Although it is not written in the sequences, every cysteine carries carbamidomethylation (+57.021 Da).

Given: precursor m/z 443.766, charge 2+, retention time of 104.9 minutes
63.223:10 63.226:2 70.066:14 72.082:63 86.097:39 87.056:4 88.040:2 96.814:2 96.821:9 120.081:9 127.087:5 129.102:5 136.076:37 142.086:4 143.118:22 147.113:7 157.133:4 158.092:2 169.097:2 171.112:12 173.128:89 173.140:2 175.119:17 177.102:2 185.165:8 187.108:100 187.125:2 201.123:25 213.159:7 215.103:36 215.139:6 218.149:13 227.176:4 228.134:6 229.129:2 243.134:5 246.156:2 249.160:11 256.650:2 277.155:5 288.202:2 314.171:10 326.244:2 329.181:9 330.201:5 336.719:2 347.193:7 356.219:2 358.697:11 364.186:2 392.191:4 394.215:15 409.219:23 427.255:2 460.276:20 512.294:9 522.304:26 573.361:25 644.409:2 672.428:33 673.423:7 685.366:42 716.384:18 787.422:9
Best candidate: DVVLLEAK
Probability correct: 99%
Other contenders: none
Explained intensity: 49%
Residues the ladder does not order: D1-V2
Interpreted peaks: y1 = 147.113; y2 = 218.149; y3 = 347.193; y4 = 460.276; y5 = 573.361; y6 = 672.428; y6 2+ = 336.719; b2 = 215.103; b3 = 314.171; b4 = 427.255; y1-H2O = 129.102; y2-NH3 = 201.123; y3-H2O = 329.181; a1 = 88.040; a2 = 187.108; VL-CO internal = 185.165; VL internal = 213.159; LE-CO internal = 215.139; LL internal = 227.176; LE internal = 243.134; VLL internal = 326.244; LLE internal = 356.219; Imm-V = 72.082; Imm-L/I = 86.097

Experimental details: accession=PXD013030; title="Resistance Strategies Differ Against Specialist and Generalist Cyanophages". Recorded for this sample: organism: Synechococcus; treatment: uninfected. For digestion, trypsin was used. How were the spectra acquired? On Q Exactive, using HCD.